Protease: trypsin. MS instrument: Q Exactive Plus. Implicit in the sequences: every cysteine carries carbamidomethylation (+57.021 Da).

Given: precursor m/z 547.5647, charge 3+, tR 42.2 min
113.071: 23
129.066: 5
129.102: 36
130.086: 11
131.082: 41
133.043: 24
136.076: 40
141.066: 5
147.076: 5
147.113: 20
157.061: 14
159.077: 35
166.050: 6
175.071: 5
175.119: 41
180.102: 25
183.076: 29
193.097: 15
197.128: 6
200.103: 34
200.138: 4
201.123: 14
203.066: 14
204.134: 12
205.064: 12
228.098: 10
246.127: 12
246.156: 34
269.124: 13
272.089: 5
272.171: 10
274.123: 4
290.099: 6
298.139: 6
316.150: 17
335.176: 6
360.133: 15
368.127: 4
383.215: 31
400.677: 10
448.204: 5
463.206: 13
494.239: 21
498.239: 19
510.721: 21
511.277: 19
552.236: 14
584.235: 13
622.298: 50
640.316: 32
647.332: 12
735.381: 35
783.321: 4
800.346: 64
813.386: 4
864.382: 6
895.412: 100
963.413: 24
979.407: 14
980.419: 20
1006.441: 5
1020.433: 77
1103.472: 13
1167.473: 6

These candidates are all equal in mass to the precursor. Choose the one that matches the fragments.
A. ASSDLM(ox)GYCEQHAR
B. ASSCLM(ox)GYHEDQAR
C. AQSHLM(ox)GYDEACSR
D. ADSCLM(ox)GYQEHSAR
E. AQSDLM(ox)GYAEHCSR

A = ASSDLM(ox)GYCEQHAR.

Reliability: 99%
Annotation: 131.082 (a_2); 133.043 (imm C(cam)); 136.076 (imm Y); 141.066 (b_2-H2O); 147.076 (int(SS-CO)); 157.061 (int(SS-H2O)); 159.077 (b_2); 175.071 (int(SS)); 175.119 (y_1); 203.066 (int(SD)); 205.064 (int(M(ox)G)); 228.098 (b_3-H2O); 246.156 (y_2); 272.089 (int(SSD-H2O)); 290.099 (int(SSD)); 298.139 (int(SDL-H2O)); 316.150 (int(SDL)); 368.127 (int(M(ox)GY)); 383.215 (y_3); 400.677 (y_6++); 510.721 (y_8++); 511.277 (y_4); 552.236 (y_9-CH4SO++); 584.235 (y_9++); 640.316 (y_5); 783.321 (y_6-NH3); 800.346 (y_6); 963.413 (y_7); 1020.433 (y_8); 1103.472 (y_9-CH4SO); 1167.473 (y_9)